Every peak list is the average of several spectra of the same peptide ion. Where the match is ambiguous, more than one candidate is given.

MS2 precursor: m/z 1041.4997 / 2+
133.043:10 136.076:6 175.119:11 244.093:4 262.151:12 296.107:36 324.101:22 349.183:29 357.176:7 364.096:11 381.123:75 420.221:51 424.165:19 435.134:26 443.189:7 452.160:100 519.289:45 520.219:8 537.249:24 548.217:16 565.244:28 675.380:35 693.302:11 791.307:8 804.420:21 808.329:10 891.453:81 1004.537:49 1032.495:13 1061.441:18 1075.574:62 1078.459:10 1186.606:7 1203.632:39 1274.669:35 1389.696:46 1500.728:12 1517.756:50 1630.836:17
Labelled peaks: 175.12 [y1+]; 262.15 [y2+]; 349.18 [y3+]; 420.22 [y4+]; 519.29 [y5+]; 675.38 [y7+]; 804.42 [y8+]; 891.45 [y9+]; 1004.54 [y10+]; 1075.57 [y11+]; 1203.63 [y12+]; 1274.67 [y13+]; 1389.70 [y14+]; 1517.76 [y15+]; 1630.84 [y16+]; 324.10 [b2+]; 381.12 [b3+]; 452.16 [b4+]; 565.24 [b5+]; 693.30 [b6+]; 808.33 [b7+]; 1078.46 [b10+]; 1186.61 [y12-NH3+]; 1500.73 [y15-NH3+]; 791.31 [b7-NH3+]; 1061.44 [b10-NH3+]; 133.04 [a1+]; 296.11 [a2+]; 424.17 [a4+]; 537.25 [a5+]; 1032.50 [precursor-H2O++]; 244.09 [int QD]; 357.18 [int IQD]; 443.19 [int QDAQ]; 136.08 [Imm-Y]
Possible peptides:
1) C[+57.0215]YGAIQDAQALSEGVVASSR [99%]
Formula: C86H140N26O32S
Backbone bonds with an ion: 17 of 19

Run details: Taxonomy: Escherichia coli. Ion dissociation was performed by HCD.